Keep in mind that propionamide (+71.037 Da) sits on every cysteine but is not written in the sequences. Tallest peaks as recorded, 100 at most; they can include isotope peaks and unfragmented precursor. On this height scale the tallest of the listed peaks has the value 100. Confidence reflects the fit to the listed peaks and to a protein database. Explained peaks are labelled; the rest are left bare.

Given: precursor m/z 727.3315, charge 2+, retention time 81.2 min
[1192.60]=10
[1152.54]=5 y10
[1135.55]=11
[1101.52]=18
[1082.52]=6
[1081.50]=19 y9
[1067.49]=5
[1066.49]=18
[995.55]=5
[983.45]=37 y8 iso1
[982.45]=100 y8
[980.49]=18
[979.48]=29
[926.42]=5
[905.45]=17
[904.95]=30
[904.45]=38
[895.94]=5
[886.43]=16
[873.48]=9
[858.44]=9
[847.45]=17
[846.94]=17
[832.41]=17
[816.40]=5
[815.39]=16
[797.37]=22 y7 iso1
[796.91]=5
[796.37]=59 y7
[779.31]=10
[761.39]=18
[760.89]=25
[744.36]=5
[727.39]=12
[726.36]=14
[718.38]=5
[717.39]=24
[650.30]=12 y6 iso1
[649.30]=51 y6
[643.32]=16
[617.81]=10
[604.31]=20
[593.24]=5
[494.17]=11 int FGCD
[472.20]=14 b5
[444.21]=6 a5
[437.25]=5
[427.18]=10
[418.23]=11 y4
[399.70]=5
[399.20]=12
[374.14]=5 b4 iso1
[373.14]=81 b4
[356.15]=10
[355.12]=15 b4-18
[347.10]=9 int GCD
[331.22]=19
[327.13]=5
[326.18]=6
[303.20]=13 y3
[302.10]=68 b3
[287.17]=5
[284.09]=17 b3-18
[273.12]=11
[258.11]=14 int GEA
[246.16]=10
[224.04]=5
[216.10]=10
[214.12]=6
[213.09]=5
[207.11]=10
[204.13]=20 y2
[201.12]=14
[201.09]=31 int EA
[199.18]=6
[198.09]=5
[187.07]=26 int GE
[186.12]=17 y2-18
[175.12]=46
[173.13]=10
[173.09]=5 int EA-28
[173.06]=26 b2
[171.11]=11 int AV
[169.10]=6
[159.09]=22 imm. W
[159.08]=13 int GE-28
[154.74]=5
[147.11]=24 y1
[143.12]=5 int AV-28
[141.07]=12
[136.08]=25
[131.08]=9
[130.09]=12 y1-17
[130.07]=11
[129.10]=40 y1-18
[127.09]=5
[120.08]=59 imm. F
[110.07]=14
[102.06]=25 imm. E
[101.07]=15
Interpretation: DGEAVWFGCDVGK (0.90)
Modifications: only the fixed ones | Chemical formula: C64H92N16O21S | Error: +9.7 ppm | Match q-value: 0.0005 | Protein match: Bleomycin hydrolase (BLMH, Q13867) | Position in protein: 318-330 | Taxon: Homo sapiens | Observed mass: 1452.648 Da

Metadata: Sample organism: Homo sapiens. Recorded for this sample: material: brain tissue, Brodmann area 39; extract: sarkosyl-insoluble fraction; clinical group: progressive supranuclear palsy. Digestion of the proteins employed trypsin. Fragment spectra were generated by HCD and measured on Q Exactive HF.